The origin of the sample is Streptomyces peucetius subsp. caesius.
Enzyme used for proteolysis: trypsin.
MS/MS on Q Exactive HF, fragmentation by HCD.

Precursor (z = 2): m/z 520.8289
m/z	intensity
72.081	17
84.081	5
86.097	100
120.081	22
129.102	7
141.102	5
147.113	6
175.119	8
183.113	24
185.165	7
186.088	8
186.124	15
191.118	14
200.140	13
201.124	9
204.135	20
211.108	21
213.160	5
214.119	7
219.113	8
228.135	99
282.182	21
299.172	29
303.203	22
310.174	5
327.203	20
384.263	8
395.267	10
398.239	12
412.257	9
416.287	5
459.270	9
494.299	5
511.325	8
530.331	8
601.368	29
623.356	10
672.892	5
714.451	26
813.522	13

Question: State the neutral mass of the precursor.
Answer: From (m/z − 1.00728) × 2 we get 1039.643 Da.

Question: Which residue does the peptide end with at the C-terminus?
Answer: K, that is, lysine.

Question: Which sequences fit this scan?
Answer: LNVLANIVGK [99%]

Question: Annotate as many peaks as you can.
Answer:
| m/z | ion |
|---|---|
| 72.081 | imm. V |
| 84.081 | imm. K-NH3 |
| 86.097 | imm. L/I |
| 129.102 | y1-H2O |
| 147.113 | y1 |
| 185.165 | VL-CO internal |
| 186.088 | AN internal |
| 186.124 | y2-H2O |
| 200.140 | a2 |
| 204.135 | y2 |
| 211.108 | b2-NH3 |
| 213.160 | VL internal |
| 214.119 | NV internal |
| 228.135 | b2 |
| 299.172 | LAN internal |
| 303.203 | y3 |
| 310.174 | b3-NH3 |
| 327.203 | b3 |
| 398.239 | NVLA internal |
| 412.257 | LANI internal |
| 416.287 | y4 |
| 494.299 | b5-NH3 |
| 511.325 | b5 |
| 530.331 | y5 |
| 601.368 | y6 |
| 714.451 | y7 |
| 813.522 | y8 |

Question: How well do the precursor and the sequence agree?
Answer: The theoretical value, m/z 520.8268, yields a relative error of +4.1 ppm.